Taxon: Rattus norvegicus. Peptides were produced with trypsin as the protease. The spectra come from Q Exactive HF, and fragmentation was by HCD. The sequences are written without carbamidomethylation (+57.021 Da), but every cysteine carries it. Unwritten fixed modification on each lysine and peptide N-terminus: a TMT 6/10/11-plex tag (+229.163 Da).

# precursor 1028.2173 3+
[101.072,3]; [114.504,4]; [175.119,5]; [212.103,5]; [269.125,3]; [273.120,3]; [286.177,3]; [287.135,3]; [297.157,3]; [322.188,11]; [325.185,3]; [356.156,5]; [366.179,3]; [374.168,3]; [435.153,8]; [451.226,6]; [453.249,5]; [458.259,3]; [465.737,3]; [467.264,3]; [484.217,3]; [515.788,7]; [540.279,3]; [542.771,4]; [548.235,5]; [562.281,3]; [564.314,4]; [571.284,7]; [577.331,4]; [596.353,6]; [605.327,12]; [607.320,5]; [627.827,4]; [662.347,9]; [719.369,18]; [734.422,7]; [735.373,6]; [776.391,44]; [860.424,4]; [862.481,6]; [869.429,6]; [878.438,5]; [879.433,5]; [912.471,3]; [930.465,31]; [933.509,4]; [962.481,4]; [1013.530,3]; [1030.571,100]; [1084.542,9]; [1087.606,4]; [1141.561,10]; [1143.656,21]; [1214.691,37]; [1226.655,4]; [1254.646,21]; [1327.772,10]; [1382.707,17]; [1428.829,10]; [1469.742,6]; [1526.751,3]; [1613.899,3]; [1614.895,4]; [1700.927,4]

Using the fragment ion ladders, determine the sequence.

Precursor m/z = 1028.2173, charge = 3+, neutral mass = 3081.630 Da.

In the y series, reading runs from the C-terminus and begins at water plus a proton (19.018):
y1 175.119: +156.101 = R
y2 322.188: +147.069 = F
y3 451.226: +129.038 = E
y4 564.314: +113.088 = L/I
y6 734.422: +170.108 = a gap that could be A + V, or G + L/I
y7 862.481: +128.059 = Q
y8 933.509: +71.028 = A
y9 1030.571: +97.062 = P
y10 1143.656: +113.085 = L/I
y11 1214.691: +71.035 = A
y12 1327.772: +113.081 = L/I
y13 1428.829: +101.057 = T
y15 1613.899: +185.070 = a gap that could be A + N, or G + Q
y16 1700.927: +87.028 = S
What remains between the final y ion and the whole peptide (MH+)? 1381.71 = a gap, left open

b series, reading in from the N-terminus, initial value a proton (1.007):
b 458.259: +457.252 = a gap that could be M + P, or N + N, after taking off the terminal +229.16
b 605.327: +147.068 = F
b 662.347: +57.020 = G
b 719.369: +57.022 = G
b 776.391: +57.022 = G
b 930.465: +154.074 = a gap that could be G + P
b 1084.542: +154.077 = a gap that could be G + P
b 1141.561: +57.019 = G
b 1254.646: +113.085 = L/I
b 1382.707: +128.061 = Q
b 1469.742: +87.035 = S
b 1526.751: +57.009 = G

From b 1526.751, y 1428.829 and the neutral mass: 128.06 = Q

Sequence with mass gaps: [gap 457.252]FGGG[gap 154.074][gap 154.077]GLQSGQTLALPAQ[gap 170.108]LEFR. Read L as L or I.

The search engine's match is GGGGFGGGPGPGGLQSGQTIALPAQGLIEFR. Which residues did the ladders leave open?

457.252: (tmt)-GGGG, 457.249 by calculation
154.074: PG, 154.074 by calculation
154.077: PG, 154.074 by calculation
170.108: GL, 170.106 by calculation
The peptide's calculated mass is 3081.620 Da.

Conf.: 99%
Fragment ions:
175.119 → y1
322.188 → y2
451.226 → y3
564.314 → y4
734.422 → y6
862.481 → y7
933.509 → y8
467.264 → y8^2+
1030.571 → y9
515.788 → y9^2+
1143.656 → y10
1214.691 → y11
1327.772 → y12
1428.829 → y13
1613.899 → y15
1700.927 → y16
458.259 → b4
605.327 → b5
662.347 → b6
719.369 → b7
776.391 → b8
930.465 → b10
1084.542 → b12
1141.561 → b13
1254.646 → b14
1382.707 → b15
1469.742 → b16
1526.751 → b17
577.331 → a5
1226.655 → a14
212.103 → int(GGP)
269.125 → int(GGGP)
273.120 → int(QSG)
286.177 → int(TIA)
287.135 → int(GQT)
297.157 → int(PAQ)
325.185 → int(PGGL)
366.179 → int(PGPGG)
374.168 → int(SGQT)
453.249 → int(PGGLQ)
540.279 → int(PGGLQS)
101.072 → imm(Q)
1614.895 → y15 M+1